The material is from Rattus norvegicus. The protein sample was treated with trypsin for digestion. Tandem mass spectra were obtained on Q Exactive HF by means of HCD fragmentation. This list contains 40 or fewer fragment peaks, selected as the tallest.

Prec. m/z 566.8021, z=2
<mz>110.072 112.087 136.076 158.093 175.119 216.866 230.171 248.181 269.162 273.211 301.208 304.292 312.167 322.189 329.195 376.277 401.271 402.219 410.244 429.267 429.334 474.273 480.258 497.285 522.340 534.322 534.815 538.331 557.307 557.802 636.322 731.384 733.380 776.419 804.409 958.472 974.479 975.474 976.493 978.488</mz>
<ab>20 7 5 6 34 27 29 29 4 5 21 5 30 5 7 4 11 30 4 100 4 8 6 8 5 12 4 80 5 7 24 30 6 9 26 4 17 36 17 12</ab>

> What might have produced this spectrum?
(tmt)-GDYAPAPGR
Confidence: firm

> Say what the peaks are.
175.119 [y1], 312.167 [y3-NH3], 731.384 [y7], 402.219 [b2], 230.171 [tag ion], 804.409 [b6], 636.322 [b4], 776.419 [a6], 497.285 [y5], 557.802 [precursor-H2O 2+], 329.195 [y3], 112.087 [R-NH3 immonium], 480.258 [y5-NH3], 158.093 [y1-NH3], 733.380 [b5], 136.076 [Y immonium], 958.472 [b8]